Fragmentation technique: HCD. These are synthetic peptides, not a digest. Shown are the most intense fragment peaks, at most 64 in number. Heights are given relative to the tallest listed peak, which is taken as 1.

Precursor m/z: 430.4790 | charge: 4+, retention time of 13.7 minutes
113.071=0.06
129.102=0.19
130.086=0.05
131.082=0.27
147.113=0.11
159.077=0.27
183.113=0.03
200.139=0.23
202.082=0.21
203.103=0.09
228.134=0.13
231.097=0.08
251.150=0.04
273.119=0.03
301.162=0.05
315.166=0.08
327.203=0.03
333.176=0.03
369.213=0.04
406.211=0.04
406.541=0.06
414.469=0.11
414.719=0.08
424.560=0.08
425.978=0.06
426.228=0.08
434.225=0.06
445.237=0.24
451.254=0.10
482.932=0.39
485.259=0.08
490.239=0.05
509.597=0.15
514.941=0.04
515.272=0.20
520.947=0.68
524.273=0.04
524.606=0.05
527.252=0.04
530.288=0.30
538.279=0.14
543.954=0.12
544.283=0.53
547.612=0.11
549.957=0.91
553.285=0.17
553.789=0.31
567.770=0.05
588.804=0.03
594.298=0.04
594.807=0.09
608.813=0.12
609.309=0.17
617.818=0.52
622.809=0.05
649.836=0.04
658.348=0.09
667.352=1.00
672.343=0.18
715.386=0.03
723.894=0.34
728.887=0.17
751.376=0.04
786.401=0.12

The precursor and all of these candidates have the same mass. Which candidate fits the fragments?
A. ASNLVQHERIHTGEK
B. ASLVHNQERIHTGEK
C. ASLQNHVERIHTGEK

It's A: ASNLVQHERIHTGEK. Matching b and y ions: 14 for A, 7 for B and 7 for C.

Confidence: 0.99
Ion assignments: 129.102 -> y1-H2O, 130.086 -> y1-NH3, 131.082 -> a2, 147.113 -> y1, 159.077 -> b2, 200.139 -> int. NL-CO, 202.082 -> int. SN, 228.134 -> int. NL, 251.150 -> int. IH, 273.119 -> b3, 315.166 -> y3-H2O, 327.203 -> int. NLV, 333.176 -> y3, 425.978 -> prec-H2O⁴⁺, 426.228 -> prec-H2O⁴⁺ iso1, 434.225 -> y4, 445.237 -> y11³⁺, 482.932 -> y12³⁺, 485.259 -> y8²⁺, 520.947 -> y13³⁺, 549.957 -> y14³⁺, 553.789 -> y9²⁺, 608.813 -> y10-H2O²⁺, 609.309 -> y10-NH3²⁺, 617.818 -> y10²⁺, 658.348 -> y11-H2O²⁺, 667.352 -> y11²⁺, 715.386 -> y12-NH3²⁺, 723.894 -> y12²⁺